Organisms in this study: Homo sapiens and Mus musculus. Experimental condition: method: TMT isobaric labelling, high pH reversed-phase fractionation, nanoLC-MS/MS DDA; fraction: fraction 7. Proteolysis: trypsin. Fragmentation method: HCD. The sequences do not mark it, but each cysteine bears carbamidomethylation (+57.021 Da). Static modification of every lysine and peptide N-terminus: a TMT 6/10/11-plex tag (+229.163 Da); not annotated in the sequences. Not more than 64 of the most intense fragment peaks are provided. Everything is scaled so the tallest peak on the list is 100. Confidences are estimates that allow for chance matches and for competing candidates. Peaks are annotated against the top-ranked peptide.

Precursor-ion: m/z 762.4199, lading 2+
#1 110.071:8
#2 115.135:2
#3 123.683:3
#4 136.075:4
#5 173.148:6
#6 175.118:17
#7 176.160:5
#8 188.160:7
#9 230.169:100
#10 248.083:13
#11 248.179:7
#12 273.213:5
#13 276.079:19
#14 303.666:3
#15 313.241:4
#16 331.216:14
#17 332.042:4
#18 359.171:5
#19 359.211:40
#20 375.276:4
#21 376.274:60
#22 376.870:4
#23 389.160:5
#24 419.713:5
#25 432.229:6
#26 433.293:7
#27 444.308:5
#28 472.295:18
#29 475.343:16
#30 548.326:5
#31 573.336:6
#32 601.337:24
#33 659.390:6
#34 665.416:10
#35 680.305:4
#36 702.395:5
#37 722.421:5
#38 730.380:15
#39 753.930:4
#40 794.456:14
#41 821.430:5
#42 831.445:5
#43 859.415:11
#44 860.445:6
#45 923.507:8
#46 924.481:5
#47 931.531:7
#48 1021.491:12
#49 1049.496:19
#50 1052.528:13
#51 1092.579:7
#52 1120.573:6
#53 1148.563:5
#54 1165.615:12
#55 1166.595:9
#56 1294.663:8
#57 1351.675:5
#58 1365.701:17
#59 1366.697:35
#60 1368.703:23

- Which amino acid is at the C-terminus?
  It is lysine (K).

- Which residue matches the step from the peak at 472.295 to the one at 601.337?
  The interval measures 129.042 and matches glutamate (E), residue mass 129.043.

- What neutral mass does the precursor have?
  That works out to 1522.825 Da: (m/z − 1.00728) × 2.

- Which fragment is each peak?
  y1 +K = 376.27 | y2 +V = 475.34 | y3 +W[+3.9949] = 665.42 | y4 +E = 794.46 | y5 +E = 923.51 | y7 +LE = 1165.62 | b1 +E = 359.21 | b2 +L = 472.30 | b3 +E = 601.34 | b4 +E = 730.38 | b5 +E = 859.42 | b6 +W[+3.9949] = 1049.50 | b7 +V = 1148.56 | a1 = 331.22 | a3 = 573.34 | a7 = 1120.57 | intact tag = 230.17

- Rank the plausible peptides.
  1. ELEEEW[+3.9949]VK, 90%

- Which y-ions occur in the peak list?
  y1, y2, y3, y4, y5 and y7.

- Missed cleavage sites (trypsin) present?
  The peptide contains none.

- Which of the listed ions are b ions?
  b1, b2, b3, b4, b5, b6 and b7.